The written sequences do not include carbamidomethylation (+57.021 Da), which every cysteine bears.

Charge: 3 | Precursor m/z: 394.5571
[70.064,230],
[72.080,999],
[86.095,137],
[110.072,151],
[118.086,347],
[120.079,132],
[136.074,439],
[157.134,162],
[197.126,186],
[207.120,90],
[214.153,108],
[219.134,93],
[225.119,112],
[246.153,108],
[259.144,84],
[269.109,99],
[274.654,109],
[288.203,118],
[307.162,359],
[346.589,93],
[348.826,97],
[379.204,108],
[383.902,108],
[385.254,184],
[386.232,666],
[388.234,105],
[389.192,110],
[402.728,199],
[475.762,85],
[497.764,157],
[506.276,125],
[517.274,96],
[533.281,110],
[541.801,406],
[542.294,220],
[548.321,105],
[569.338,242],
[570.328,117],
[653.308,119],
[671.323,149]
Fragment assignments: 379.204 = y(3) +FGR, 307.162 = y(5)++ +PH, 506.276 = y(8)++ +LRE, 569.338 = b(5), 475.762 = b(8)++ +PHF, 497.764 = y(8)-NH3++, 533.281 = y(9)-NH3++, 70.064 = immonium P, 72.080 = immonium V, 86.095 = immonium L/I, 110.072 = immonium H, 120.079 = immonium F
Best hit: VALREPHFGR
How sure: firm
Other contenders: none
Mods: none; Molecular formula: C53H84N18O13; Matched intensity: 37%; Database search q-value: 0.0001; Protein's organism: Haloferax mediterranei; Order not fixed by the main ion series: V1-A2, L3-E5, P6-H7, G9-R10

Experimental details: Species sampled: Haloferax mediterranei ATCC 33500. Sample conditions: strain: R-4 (ATCC 33500); material: membrane fraction (detergent micelles); genotype: wild type; treatment: anaerobic with 50 mM nitrate (denitrifying); time: 6 days anaerobic incubation; medium: 20% salt water with 0.5% yeast extract; extract: Triton X-100 solubilised membrane proteins; method: reversed-phase peptide LC, positive ESI QTOF, Auto MS/MS. Proteolysis was carried out with trypsin. Ion dissociation was performed by CID.